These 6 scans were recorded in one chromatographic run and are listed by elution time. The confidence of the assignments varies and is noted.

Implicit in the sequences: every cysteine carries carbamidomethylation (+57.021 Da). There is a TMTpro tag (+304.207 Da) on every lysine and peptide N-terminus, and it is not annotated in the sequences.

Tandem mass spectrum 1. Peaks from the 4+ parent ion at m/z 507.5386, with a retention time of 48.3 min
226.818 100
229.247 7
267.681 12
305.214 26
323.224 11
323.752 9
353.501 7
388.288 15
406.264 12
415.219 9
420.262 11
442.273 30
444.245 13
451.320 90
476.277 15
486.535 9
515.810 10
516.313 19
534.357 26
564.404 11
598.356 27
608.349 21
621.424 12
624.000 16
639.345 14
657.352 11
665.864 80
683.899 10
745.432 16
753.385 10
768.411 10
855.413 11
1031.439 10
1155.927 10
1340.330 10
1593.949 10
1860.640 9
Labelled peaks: 451.320 (y1), 598.356 (y2), 323.224 (b3²⁺), 442.273 (b5²⁺), 515.810 (b6²⁺), 608.349 (b8²⁺), 665.864 (b9²⁺), 444.245 (b9³⁺), 534.357 (y2-CH4SO), 657.352 (b9-NH3²⁺), 305.214 (tag ion)
Candidates:
#1 RIAHTFANDVM(ox)K	99%
PTMs: oxidation on M11; Species: Bdellovibrio bacteriovorus; Measured neutral mass: 2026.125 Da

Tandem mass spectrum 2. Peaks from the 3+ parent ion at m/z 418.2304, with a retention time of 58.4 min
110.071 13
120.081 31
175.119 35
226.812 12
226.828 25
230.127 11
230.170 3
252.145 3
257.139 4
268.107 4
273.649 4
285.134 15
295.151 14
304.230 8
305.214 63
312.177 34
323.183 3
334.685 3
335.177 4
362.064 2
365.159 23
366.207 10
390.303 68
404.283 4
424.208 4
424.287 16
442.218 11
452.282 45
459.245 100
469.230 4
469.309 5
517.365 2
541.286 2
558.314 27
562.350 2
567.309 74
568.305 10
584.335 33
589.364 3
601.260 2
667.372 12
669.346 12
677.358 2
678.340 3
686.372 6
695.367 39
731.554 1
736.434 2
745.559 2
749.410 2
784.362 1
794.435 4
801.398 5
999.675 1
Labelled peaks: 175.119 (y1), 312.177 (y2), 459.245 (y3), 230.127 (y3²⁺), 558.314 (y4), 686.372 (y5), 801.398 (y6), 452.282 (b1), 567.309 (b2), 695.367 (b3), 794.435 (b4), 295.151 (y2-NH3), 442.218 (y3-NH3), 541.286 (y4-NH3), 669.346 (y5-NH3), 335.177 (y5-NH3²⁺), 677.358 (b3-H2O), 678.340 (b3-NH3), 424.287 (a1), 667.372 (a3), 257.139 (int(FH-CO)), 285.134 (int(FH)), 110.071 (imm(H)), 120.081 (imm(F)), 305.214 (tag ion)
Candidates:
#1 FDQVFHR	99%
PTMs: only the fixed ones; Species: Bdellovibrio bacteriovorus; Measured neutral mass: 1251.669 Da

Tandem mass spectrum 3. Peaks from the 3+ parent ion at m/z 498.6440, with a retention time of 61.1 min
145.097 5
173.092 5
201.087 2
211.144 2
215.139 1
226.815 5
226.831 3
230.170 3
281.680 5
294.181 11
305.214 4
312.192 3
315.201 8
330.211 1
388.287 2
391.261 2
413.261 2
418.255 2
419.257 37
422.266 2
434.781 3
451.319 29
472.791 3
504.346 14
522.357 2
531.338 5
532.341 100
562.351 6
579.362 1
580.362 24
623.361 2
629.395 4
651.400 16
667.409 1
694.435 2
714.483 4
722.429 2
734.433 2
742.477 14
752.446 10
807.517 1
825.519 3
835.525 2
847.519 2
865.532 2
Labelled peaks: 451.319 (y1), 580.362 (y2), 651.400 (y3), 752.446 (y4), 865.532 (y5), 419.257 (b1), 532.341 (b2), 629.395 (b3), 742.477 (b4), 562.351 (y2-H2O), 281.680 (y2-H2O²⁺), 734.433 (y4-H2O), 847.519 (y5-H2O), 472.791 (y6-H2O²⁺), 825.519 (b5-H2O), 391.261 (a1), 504.346 (a2), 714.483 (a4), 145.097 (int(TA-CO)), 173.092 (int(TA)), 201.087 (int(AE)), 211.144 (int(LP)), 215.139 (int(LT)), 294.181 (int(PLT-H2O)), 312.192 (int(PLT)), 305.214 (tag ion)
Candidates:
#1 NLPLTAEK	99%
PTMs: only the fixed ones; Species: Bdellovibrio bacteriovorus; Measured neutral mass: 1492.910 Da

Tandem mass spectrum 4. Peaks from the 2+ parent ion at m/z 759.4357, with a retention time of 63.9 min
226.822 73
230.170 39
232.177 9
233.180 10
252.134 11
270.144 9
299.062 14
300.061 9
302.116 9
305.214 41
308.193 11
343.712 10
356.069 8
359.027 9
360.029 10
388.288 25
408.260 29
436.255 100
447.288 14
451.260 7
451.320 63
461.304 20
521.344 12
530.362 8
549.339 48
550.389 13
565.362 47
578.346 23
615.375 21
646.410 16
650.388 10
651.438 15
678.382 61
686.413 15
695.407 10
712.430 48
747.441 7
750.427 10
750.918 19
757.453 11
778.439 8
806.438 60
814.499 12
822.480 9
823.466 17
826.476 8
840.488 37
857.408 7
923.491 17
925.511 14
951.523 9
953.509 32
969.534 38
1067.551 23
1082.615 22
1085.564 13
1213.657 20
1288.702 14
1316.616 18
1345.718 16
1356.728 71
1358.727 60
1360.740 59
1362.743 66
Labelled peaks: 451.320 (y1), 565.362 (y2), 712.430 (y3), 840.488 (y4), 969.534 (y5), 1082.615 (y6), 436.255 (b1), 549.339 (b2), 678.382 (b3), 806.438 (b4), 953.509 (b5), 1067.551 (b6), 695.407 (y3-NH3), 822.480 (y4-H2O), 823.466 (y4-NH3), 951.523 (y5-H2O), 408.260 (a1), 521.344 (a2), 650.388 (a3), 925.511 (a5), 750.427 (p-H2O²⁺), 750.918 (p-NH3²⁺), 305.214 (tag ion)
Candidates:
#1 MIEQFNK	50%
#2 MLEQFNK	50%
The I/L forms fit the peaks equally well.
Measured neutral mass: 1516.857 Da
Likely co-fragmented peptide: AAPAAASMTIPKPAYQGPAGAAEER (4+), giving 447.288 (b2), 615.375 (b4), 686.413 (b5), 757.453 (b6), 857.408 (y9), 1316.616 (y13)

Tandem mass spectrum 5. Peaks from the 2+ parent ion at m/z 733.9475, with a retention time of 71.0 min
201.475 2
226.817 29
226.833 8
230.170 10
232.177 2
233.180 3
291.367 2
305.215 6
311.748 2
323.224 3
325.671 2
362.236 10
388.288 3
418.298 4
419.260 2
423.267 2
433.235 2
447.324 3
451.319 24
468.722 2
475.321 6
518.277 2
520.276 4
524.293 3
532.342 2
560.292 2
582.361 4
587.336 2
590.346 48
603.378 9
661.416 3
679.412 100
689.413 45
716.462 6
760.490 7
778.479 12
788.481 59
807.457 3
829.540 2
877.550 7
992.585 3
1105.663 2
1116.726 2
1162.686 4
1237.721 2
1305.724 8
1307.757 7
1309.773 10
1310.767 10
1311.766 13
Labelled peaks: 451.319 (y1), 582.361 (y2), 679.412 (y3), 778.479 (y4), 877.550 (y5), 992.585 (y6), 1105.663 (y7), 362.236 (b1), 475.321 (b2), 590.346 (b3), 689.413 (b4), 788.481 (b5), 447.324 (a2), 661.416 (a4), 760.490 (a5), 305.215 (tag ion)
Candidates:
#1 GLDVVPMK	99%
PTMs: only the fixed ones; Species: Bdellovibrio bacteriovorus; Measured neutral mass: 1465.880 Da
Likely co-fragmented peptide: NLALLPSGSDSYDTFHR (3+), giving 532.342 (b2), 560.292 (y4), 603.378 (b3), 716.462 (b4), 829.540 (b5)

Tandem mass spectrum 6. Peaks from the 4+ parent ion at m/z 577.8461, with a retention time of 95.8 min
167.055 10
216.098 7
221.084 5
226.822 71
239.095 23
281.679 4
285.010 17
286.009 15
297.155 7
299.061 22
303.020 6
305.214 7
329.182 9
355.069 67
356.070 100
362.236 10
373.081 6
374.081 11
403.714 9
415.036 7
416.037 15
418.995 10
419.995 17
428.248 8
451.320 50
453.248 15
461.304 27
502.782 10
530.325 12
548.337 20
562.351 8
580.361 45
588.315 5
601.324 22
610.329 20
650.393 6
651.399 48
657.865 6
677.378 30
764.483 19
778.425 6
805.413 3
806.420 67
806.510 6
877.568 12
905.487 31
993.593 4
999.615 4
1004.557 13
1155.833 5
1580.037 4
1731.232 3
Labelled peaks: 451.320 (y1), 580.361 (y2), 651.399 (y3), 764.483 (y4), 877.568 (y5), 362.236 (b1), 461.304 (b2), 548.337 (b3), 677.378 (b4), 806.420 (b5), 905.487 (b6), 1004.557 (b7), 562.351 (y2-H2O), 281.679 (y2-H2O²⁺), 530.325 (b3-H2O), 778.425 (a5), 216.098 (int(NT)), 329.182 (int(NTL)), 428.248 (int(VNTL)), 305.214 (tag ion)
Candidates:
#1 GVSEEVVNTLVLLAEK	99%
PTMs: only the fixed ones; Species: Bdellovibrio bacteriovorus; Measured neutral mass: 2307.355 Da

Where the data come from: Organism of origin: Bdellovibrio bacteriovorus HD100. Experimental condition: strain: HD100 and K-12 MG1655; material: cell pellet; genotype: wild type; medium: Ca/HEPES buffer. enzyme=trypsin. Tandem mass spectra were obtained on Orbitrap Fusion Lumos.